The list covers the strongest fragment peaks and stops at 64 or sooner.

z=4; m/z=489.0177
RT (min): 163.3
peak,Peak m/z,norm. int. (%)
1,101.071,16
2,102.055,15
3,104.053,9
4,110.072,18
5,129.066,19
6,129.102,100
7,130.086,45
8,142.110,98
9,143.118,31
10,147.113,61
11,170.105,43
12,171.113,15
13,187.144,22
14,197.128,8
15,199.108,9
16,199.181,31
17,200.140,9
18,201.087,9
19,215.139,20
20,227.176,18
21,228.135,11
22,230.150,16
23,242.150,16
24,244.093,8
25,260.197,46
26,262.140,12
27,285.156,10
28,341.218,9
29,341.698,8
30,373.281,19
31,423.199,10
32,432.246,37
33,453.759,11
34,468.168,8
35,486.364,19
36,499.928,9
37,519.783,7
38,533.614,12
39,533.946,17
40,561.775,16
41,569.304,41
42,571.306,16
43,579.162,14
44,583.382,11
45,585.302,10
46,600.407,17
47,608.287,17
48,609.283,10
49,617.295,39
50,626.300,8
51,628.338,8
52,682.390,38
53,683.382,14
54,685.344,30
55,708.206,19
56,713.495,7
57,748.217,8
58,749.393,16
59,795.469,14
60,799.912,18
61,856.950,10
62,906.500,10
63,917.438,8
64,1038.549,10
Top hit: AGLLTKAEMDQILHGLDK
Estimated confidence: 99%
PTMs: none; Elemental formula: C85H145N23O27S; Precursor mass error: +0.8 ppm; Explained intensity: 50%; Backbone bonds with an ion: 13 of 17; Protein: Argininosuccinate lyase (ASL, P04424); Location: 52-69; Taxon: Homo sapiens; Residues whose order the peaks leave open: A1-G2, A7-E8, D10-Q11, G15-L16
Assignments:
101.071 → a2
102.055 → imm E
104.053 → imm M
110.072 → imm H
129.066 → b2
129.102 → y1-18
130.086 → y1-17
147.113 → y1
228.135 → y6^3
242.150 → b3
262.140 → y2
285.156 → y5^2
341.698 → y6^2
423.199 → internal HGLD
432.246 → y4
453.759 → y8-17^2
499.928 → y13^3
519.783 → y9^2
533.614 → y14^3
533.946 → y14^3 13C
569.304 → y5
571.306 → y15^3
585.302 → y10^2
682.390 → y6
685.344 → y12^2
749.393 → y13^2
795.469 → y7
799.912 → y14^2
906.500 → y8-17
1038.549 → y9

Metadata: Biological source: Homo sapiens. Sample details: method: Q Exactive, LC-MS/MS. The peptides come from proteins digested with trypsin. The experiment used HCD for fragmentation.